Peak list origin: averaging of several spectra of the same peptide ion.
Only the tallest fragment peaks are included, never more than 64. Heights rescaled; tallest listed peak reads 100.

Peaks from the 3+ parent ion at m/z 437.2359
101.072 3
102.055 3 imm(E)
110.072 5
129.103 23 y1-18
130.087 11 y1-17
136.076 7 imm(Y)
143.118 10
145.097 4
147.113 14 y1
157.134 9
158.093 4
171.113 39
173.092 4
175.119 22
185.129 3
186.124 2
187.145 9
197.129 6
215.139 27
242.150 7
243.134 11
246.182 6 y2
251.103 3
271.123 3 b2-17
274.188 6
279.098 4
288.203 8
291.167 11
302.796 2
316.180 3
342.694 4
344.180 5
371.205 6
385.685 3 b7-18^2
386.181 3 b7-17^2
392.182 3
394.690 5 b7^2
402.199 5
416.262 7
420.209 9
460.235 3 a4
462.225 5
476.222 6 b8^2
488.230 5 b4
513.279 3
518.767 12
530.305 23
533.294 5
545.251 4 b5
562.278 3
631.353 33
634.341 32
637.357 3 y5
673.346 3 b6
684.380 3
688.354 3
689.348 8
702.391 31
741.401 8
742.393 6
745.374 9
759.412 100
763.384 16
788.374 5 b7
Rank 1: MRAEGKDYIVK [fairly high, 90%]
Modified residues: none
Chemical formula: C57H96N16O17S
Calculated mass: 1308.6860 Da
Explained intensity: 17%
Protein match: Ribosome-binding ATPase YchF (ychF, P0ABU2)
Protein positions: 342-352
Species: Escherichia coli

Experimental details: The sample was sourced from Escherichia coli. Fragmentation = HCD.